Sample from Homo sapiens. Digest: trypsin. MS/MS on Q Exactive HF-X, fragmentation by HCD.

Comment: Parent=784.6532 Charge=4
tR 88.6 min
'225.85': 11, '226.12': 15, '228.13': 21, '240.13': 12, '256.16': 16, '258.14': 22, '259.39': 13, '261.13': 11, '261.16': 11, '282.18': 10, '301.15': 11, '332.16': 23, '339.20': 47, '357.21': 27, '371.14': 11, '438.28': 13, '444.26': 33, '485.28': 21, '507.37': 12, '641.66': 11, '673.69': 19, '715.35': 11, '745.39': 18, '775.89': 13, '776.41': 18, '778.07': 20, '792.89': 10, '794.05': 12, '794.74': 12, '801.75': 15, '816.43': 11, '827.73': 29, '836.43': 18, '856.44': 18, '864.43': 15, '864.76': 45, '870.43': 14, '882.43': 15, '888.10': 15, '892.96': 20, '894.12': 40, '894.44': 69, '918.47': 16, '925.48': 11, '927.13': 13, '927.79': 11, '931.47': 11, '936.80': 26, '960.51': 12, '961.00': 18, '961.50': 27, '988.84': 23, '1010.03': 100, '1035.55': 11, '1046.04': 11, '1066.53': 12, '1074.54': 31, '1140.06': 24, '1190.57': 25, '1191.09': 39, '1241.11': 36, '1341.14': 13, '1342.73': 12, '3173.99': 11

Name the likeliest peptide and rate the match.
{"VGVTVAQTTMEPHLLEACVRDVLNDTAPR": "almost certain, 99%"}

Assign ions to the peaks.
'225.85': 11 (?), '226.12': 15 (?), '228.13': 21 (int(LN)), '240.13': 12 (int(GVT-H2O)), '256.16': 16 (b3), '258.14': 22 (int(GVT)), '259.39': 13 (?), '261.13': 11 (?), '261.16': 11 (?), '282.18': 10 (?), '301.15': 11 (int(AQT)), '332.16': 23 (?), '339.20': 47 (b4-H2O), '357.21': 27 (b4), '371.14': 11 (?), '438.28': 13 (b5-H2O), '444.26': 33 (y4), '485.28': 21 (?), '507.37': 12 (?), '641.66': 11 (?), '673.69': 19 (y18+++), '715.35': 11 (y13++), '745.39': 18 (?), '775.89': 13 (?), '776.41': 18 (?), '778.07': 20 (?), '792.89': 10 (?), '794.05': 12 (?), '794.74': 12 (?), '801.75': 15 (?), '816.43': 11 (?), '827.73': 29 (y22+++), '836.43': 18 (y15++), '856.44': 18 (?), '864.43': 15 (?), '864.76': 45 (?), '870.43': 14 (y23+++), '882.43': 15 (?), '888.10': 15 (?), '892.96': 20 (y16++), '894.12': 40 (y24+++), '894.44': 69 (?), '918.47': 16 (?), '925.48': 11 (?), '927.13': 13 (y25+++), '927.79': 11 (?), '931.47': 11 (?), '936.80': 26 (?), '960.51': 12 (?), '961.00': 18 (?), '961.50': 27 (y17++), '988.84': 23 (?), '1010.03': 100 (y18++), '1035.55': 11 (?), '1046.04': 11 (?), '1066.53': 12 (?), '1074.54': 31 (y19++), '1140.06': 24 (y20++), '1190.57': 25 (y21++), '1191.09': 39 (?), '1241.11': 36 (y22++), '1341.14': 13 (?), '1342.73': 12 (?), '3173.99': 11 (?)

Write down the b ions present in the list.
b3 and b4.

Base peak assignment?
Identity of m/z 1010.03: y18++ - the last 18 residues (PHLLEACVRDVLNDTAPR), charge 2+.